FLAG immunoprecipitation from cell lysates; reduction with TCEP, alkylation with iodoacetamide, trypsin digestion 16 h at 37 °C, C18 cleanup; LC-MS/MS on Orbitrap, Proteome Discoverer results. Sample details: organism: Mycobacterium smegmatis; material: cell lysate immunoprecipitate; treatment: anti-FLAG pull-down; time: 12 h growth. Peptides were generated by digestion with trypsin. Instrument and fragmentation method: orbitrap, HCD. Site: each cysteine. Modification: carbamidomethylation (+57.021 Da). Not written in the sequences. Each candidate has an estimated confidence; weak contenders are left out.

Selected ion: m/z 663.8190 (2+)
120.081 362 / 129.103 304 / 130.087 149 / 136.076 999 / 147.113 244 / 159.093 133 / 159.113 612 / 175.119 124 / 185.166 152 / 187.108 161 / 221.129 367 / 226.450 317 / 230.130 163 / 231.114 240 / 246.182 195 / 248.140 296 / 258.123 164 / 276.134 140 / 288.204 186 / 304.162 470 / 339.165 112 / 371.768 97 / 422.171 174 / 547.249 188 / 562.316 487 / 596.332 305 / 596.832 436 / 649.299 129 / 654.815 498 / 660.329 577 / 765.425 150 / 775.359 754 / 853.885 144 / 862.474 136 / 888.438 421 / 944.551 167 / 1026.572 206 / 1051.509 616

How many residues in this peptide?
The peptide is 10 residues long.

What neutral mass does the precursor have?
1325.623 Da, from (m/z − 1.00728) × 2.

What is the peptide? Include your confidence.
QFYLDLQDER, probability 99%

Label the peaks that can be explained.
120.08 imm. F, 136.08 imm. Y, 175.12 y1, 248.14 a2, 258.12 b2-H2O, 276.13 b2, 304.16 y2, 422.17 b3-NH3, 547.25 y4, 649.30 b5-H2O, 654.82 prec-H2O++, 660.33 y5, 775.36 y6, 888.44 y7, 1051.51 y8

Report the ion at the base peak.
m/z 136.076 is due to imm. Y, that is, the immonium ion of tyrosine.

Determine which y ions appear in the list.
y1, y2, y4, y5, y6, y7 and y8.